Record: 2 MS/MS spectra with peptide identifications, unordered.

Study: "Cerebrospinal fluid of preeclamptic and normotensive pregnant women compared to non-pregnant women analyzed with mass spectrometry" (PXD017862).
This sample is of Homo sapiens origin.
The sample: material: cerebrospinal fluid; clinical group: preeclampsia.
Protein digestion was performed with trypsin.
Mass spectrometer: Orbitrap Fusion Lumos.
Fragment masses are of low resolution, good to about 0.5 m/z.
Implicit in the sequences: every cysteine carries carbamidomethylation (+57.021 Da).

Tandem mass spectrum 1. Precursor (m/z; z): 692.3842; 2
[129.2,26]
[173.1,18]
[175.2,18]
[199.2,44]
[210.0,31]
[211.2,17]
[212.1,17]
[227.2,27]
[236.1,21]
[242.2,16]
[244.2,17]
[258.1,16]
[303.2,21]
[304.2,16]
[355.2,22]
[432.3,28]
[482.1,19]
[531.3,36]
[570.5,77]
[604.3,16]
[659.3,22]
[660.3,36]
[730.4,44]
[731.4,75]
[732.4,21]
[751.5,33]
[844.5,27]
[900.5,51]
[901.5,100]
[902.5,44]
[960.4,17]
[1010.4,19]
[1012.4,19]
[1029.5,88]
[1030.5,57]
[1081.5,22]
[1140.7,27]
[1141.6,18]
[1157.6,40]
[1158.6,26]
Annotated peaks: 175.2 y1 +R; 303.2 y3 +AG; 432.3 y4 +E; 531.3 y5 +V; 660.3 y6 +Q[Deamidated]; 731.4 y7 +A; 844.5 y8 +L; 901.5 y9 +G; 1029.5 y10 +Q; 1157.6 y11 +Q; 227.2 b2 +LL; 355.2 b3 +Q; 1081.5 b10; 1012.4 y10-17; 1140.7 y11-17; 199.2 a2; 732.4 y7 M+1; 902.5 y9 M+1; 1030.5 y10 M+1; 1141.6 y11-17 M+1; 1158.6 y11 M+1
ID: LLQQGLAQ[Deamidated]VEAGR
Probability: 0.95
Lower-ranked matches: n/a
Modified residues: deamidation on Q8
Cleavages seen: 10 of 12
Protein's organism: Homo sapiens
Residues whose order the peaks leave open: A11-G12

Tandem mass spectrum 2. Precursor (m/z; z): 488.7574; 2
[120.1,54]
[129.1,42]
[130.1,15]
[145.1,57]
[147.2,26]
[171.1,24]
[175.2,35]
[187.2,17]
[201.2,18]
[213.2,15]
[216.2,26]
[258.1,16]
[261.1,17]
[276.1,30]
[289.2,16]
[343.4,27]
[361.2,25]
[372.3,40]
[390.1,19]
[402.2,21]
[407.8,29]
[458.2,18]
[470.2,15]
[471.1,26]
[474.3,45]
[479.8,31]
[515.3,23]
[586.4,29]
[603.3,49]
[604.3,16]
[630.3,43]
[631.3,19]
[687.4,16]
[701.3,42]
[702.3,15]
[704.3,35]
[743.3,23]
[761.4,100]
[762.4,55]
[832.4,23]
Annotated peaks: 175.2 y1 +R; 361.2 y3 +SV; 474.3 y4 +L; 603.3 y5 +E; 704.3 y6 +T; 761.4 y7 +G; 832.4 y8 +A; 145.1 b2 +SG; 216.2 b3 +A; 687.4 y6-17; 743.3 y7-18; 407.8 y8-18^2+; 479.8 parent-18^2+; 604.3 y5 M+1; 762.4 y7 M+1
ID: SGAGTELSVR
Probability: 0.90
Lower-ranked matches: n/a
Modified residues: none
Cleavages seen: 7 of 9
Residues whose order the peaks leave open: S1-G2, S8-V9